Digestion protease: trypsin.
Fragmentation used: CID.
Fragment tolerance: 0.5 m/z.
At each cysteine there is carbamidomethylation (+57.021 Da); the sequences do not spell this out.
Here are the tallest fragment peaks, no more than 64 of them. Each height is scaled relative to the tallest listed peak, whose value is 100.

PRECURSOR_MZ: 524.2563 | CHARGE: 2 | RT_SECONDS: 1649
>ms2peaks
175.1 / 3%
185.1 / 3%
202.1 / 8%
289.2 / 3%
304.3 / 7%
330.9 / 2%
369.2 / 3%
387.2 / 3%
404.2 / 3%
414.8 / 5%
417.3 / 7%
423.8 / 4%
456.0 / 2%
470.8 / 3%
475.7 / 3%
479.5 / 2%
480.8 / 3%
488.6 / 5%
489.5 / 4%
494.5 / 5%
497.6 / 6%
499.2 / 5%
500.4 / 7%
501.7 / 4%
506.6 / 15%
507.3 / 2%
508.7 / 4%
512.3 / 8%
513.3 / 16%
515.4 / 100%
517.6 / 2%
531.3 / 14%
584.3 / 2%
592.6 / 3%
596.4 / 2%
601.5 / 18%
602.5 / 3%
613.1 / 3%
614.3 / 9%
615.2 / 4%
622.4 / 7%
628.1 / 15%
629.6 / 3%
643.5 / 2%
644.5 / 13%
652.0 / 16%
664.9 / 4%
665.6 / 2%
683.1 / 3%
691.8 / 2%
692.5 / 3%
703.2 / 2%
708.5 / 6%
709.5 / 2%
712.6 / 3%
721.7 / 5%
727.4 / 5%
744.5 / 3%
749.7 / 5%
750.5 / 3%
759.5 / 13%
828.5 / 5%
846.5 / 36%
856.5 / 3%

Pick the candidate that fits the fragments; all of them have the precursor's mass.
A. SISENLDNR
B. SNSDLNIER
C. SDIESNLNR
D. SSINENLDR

Candidate B. The matched b and y ions number 10 for A, 14 for B, 4 for C and 4 for D.

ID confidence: 99%
Interpreted peaks:
175.1: y1
185.1: b2-17
202.1: b2
289.2: b3
304.3: y2
387.2: b4-17
404.2: b4
417.3: y3
499.2: b5-18
513.3: y4-18
515.4: parent-18^2
531.3: y4
614.3: b6-17
615.2: b6-17+i
644.5: y5
727.4: b7-17
744.5: b7
759.5: y6
828.5: y7-18
846.5: y7
856.5: b8-17